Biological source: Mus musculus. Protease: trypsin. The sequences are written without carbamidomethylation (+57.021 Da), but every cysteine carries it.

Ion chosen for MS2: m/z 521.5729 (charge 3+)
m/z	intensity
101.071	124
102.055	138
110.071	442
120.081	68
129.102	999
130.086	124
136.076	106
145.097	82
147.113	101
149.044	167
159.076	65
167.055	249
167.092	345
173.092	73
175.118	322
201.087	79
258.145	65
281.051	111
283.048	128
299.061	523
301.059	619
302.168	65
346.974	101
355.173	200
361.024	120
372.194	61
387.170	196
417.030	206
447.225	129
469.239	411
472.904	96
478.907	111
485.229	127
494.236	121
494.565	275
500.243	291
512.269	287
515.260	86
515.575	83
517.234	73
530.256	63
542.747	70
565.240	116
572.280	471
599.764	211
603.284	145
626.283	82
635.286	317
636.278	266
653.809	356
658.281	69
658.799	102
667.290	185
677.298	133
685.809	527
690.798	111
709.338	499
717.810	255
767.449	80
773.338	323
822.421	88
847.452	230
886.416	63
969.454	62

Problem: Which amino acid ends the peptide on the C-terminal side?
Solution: R, that is, arginine.

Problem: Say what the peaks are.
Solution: 175.118 y1, 565.240 y4, 636.278 y5, 773.338 y6, 387.170 y6^2, 886.416 y7, 517.234 y8^2, 667.290 y11^2, 717.810 y12^2, 530.256 b5, 677.298 b6, 572.280 y5-CH4SO, 709.338 y6-CH4SO, 355.173 y6-CH4SO^2, 822.421 y7-CH4SO, 969.454 y8-CH4SO, 485.229 y8-CH4SO^2, 635.286 y11-CH4SO^2, 658.281 y11-H2O^2, 685.809 y12-CH4SO^2, 500.243 precursor-CH4SO^3, 515.575 precursor-H2O^3, 102.055 immonium E, 110.071 immonium H

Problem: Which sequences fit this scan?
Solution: {"KTANDM(+15.99)IHAENM(+15.99)R": 0.99}